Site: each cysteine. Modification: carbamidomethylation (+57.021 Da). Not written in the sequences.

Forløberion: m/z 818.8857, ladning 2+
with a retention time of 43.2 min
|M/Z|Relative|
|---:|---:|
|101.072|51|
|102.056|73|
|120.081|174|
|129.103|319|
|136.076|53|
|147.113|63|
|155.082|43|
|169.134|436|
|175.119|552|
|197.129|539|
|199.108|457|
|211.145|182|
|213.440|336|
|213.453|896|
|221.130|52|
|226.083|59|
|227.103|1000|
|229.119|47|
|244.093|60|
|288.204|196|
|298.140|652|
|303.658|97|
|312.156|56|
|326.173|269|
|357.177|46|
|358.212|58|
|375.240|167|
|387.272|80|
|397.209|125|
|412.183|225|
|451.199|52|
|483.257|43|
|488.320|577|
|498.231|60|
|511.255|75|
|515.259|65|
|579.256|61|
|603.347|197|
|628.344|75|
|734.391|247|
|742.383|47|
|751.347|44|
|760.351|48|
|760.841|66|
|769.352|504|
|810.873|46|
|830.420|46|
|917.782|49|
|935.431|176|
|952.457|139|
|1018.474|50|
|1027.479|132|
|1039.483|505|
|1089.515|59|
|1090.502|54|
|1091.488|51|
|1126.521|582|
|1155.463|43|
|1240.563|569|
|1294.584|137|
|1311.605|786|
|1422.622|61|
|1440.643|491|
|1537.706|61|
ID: VPEANSSW[Dioxidation]MDTVIR, 90%
Chemical formula: C69H109N19O25S; Bond coverage: 13 of 13; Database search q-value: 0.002; Neutral mass: 1635.757 Da; Order not shown by the fragments: none
Peak assignments:
102.056: immonium E
169.134: a2
175.119: y1
197.129: b2
199.108: PE-CO internal
227.103: PE internal
288.204: y2
298.140: PEA internal
326.173: b3
387.272: y3
397.209: b4
412.183: PEAN internal
483.257: a5
488.320: y4
511.255: b5
603.347: y5
734.391: y6
760.351: y13-H2O^2
760.841: y13-NH3^2
769.352: y13^2
935.431: y7-NH3
952.457: y7
1039.483: y8
1126.521: y9
1240.563: y10
1294.584: y11-NH3
1311.605: y11
1422.622: y12-H2O
1440.643: y12
1537.706: y13

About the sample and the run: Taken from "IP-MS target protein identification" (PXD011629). Sample conditions: material: SDS-PAGE gel band of immunoprecipitate; treatment: immunoprecipitation with monoclonal antibody; extract: antibody pull-down, in-gel digest. Digestion: trypsin. Method used for fragmentation: HCD.